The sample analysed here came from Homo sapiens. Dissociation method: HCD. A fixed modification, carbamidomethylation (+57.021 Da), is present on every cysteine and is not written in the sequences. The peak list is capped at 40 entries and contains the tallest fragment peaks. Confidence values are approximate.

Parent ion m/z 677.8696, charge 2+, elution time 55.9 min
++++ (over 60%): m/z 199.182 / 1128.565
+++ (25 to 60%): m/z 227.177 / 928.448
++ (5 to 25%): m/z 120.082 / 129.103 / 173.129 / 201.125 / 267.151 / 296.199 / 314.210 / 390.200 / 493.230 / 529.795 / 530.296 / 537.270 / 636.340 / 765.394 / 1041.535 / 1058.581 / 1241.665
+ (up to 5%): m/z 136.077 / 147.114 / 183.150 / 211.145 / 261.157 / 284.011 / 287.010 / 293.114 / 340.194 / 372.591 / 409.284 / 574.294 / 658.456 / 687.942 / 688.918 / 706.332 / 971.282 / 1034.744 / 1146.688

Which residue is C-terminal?
Residue: lysine (K).

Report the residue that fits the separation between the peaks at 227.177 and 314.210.
The interval measures 87.033 and matches serine (S), residue mass 87.032.

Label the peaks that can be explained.
- immonium F, 120.082
- y1-18, 129.103
- immonium Y, 136.077
- y1, 147.114
- internal-IS-28, 173.129
- a2, 199.182
- internal-IS, 201.125
- b2, 227.177
- y2, 261.157
- internal-YE, 293.114
- b3-18, 296.199
- b3, 314.210
- y3, 390.200
- b4-18, 409.284
- internal-SIYE, 493.230
- y4, 537.270
- y5, 636.340
- y7, 928.448
- y8, 1041.535
- y9, 1128.565

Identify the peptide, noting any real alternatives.
1) IISIYEVFENK, probability 0.99

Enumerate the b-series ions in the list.
b2 and b3.